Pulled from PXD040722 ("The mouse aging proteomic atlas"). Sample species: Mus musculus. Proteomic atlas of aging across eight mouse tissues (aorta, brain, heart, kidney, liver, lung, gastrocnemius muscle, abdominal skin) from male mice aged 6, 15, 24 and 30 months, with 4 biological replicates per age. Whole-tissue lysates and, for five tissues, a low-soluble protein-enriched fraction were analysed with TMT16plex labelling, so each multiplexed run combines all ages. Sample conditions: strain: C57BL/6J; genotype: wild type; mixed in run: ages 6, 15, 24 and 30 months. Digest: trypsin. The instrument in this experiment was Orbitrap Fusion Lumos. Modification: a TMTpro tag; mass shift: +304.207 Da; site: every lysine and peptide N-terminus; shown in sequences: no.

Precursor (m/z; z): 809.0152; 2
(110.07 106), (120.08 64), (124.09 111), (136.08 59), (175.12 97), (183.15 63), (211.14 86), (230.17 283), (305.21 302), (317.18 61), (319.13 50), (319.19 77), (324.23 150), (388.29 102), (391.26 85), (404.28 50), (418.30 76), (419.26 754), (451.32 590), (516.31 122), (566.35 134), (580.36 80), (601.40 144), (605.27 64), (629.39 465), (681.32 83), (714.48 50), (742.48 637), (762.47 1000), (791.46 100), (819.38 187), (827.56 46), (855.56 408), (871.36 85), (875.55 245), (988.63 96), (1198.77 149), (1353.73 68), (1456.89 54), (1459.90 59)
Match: NPLLLPVDK (99%)
Mods: only the fixed ones
Molecular formula: C63[13C]14H131N13[15N]4O19
Calculated mass: 1616.0158 Da
Error: +0.0 ppm
Share of listed intensity explained: 74%
Cleavages seen: 7 of 8
Protein match: Son of sevenless homolog 2 (Sos2, Q02384)
Protein positions: 101-109
Taxon: Mus musculus
Annotated peaks:
- 451.32: y1+
- 566.35: y2+
- 762.47: y4+
- 875.55: y5+
- 988.63: y6+
- 1198.77: y8+
- 419.26: b1+
- 516.31: b2+
- 629.39: b3+
- 742.48: b4+
- 855.56: b5+
- 391.26: a1+
- 601.40: a3+
- 714.48: a4+
- 827.56: a5+
- 183.15: int(PL-CO)
- 211.14: int(PL)
- 324.23: int(PLL)
- 305.21: tag ion